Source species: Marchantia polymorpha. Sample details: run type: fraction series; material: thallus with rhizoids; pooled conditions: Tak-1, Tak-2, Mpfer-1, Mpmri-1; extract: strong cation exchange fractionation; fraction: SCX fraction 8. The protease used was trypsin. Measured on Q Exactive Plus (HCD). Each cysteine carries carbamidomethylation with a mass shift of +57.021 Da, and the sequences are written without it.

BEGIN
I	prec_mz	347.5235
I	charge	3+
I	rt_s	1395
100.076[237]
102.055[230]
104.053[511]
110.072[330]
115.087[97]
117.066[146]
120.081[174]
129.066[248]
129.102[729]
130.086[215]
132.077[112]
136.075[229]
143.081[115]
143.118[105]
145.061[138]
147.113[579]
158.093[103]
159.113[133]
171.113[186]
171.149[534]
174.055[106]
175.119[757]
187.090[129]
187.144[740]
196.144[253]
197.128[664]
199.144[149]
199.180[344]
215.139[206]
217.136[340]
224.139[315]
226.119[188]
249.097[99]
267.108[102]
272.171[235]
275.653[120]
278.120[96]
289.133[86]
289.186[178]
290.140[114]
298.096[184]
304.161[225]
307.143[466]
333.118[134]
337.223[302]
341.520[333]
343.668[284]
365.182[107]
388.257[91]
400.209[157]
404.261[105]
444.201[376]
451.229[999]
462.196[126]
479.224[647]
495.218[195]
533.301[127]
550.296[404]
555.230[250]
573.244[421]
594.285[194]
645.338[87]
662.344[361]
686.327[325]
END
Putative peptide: QIIIEHCK
Posterior probability: 99%
Modifications: only the fixed ones | Calculated monoisotopic mass: 1039.5485 Da | Error: +0.2 ppm | Share of listed intensity explained: 32% | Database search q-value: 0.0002 | Order not shown by the fragments: Q1-I2
Identified fragments:
  147.113 y1
  307.143 y2
  444.201 y3
  573.244 y4
  686.327 y5
  343.668 y5^2
  400.209 y6^2
  129.102 y1-H2O
  130.086 y1-NH3
  289.133 y2-H2O
  555.230 y4-H2O
  278.120 y4-H2O^2
  224.139 b2-H2O
  337.223 b3-H2O
  341.520 parent-H2O^3
  102.055 imm. E
  110.072 imm. H